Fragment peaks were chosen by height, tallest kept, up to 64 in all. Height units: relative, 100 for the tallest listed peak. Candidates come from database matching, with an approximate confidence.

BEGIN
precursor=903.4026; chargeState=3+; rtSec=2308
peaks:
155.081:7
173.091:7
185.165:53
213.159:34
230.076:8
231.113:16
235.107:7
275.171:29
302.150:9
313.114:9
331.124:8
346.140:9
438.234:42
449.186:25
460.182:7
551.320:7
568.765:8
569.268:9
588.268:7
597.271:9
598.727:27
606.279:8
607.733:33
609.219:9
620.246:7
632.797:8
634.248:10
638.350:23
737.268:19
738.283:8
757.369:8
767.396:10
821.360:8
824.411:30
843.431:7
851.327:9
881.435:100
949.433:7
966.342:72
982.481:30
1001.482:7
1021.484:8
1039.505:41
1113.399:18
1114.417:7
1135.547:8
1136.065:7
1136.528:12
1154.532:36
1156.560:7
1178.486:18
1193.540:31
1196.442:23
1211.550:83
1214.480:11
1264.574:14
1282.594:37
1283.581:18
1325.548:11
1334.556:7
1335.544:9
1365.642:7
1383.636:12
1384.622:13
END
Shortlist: {"VIPGFM[Oxidation]C[Carbamidomethyl]QGGDFTAGN[Deamidated]GTGGESIYGAK": "likely, 65%", "VIP[Oxidation]GFMC[Carbamidomethyl]QGGDFTAGN[Deamidated]GTGGESIYGAK": "unlikely, 30%"}
Localization is not certain.
Fragment ions for the leading candidate: 155.081 is int(PG), 173.091 is int(TA), 185.165 is a2, 213.159 is b2, 230.076 is int(GGD), 275.171 is y3, 302.150 is int(PGF), 331.124 is int(GN[Deamidated]GT), 438.234 is y4, 449.186 is int(PGFM[Oxidation]), 551.320 is y5, 568.765 is y12-H2O²⁺, 569.268 is y12-H2O²⁺ 13C, 597.271 is y13-H2O²⁺, 606.279 is y13²⁺, 609.219 is int(PGFM[Oxidation]C[Carbamidomethyl]), 632.797 is y14-H2O²⁺, 638.350 is y6, 737.268 is int(PGFM[Oxidation]C[Carbamidomethyl]Q), 757.369 is b7-CH4SO, 767.396 is y7, 821.360 is b7, 824.411 is y8, 881.435 is y9, 949.433 is b8, 982.481 is y10, 1021.484 is y11-H2O, 1039.505 is y11, 1136.528 is y12-H2O, 1154.532 is y12, 1178.486 is b11, 1193.540 is y13-H2O, 1211.550 is y13, 1264.574 is y14-H2O, 1282.594 is y14, 1383.636 is y15

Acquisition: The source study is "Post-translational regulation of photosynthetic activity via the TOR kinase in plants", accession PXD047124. The sample was obtained from Nicotiana benthamiana. Conditions of this sample: material: leaf; treatment: biotin labelling; time: 2 h; extract: streptavidin enrichment of biotinylated proteins. The proteins had been digested by trypsin. Instrument: Q Exactive (fragmentation by HCD).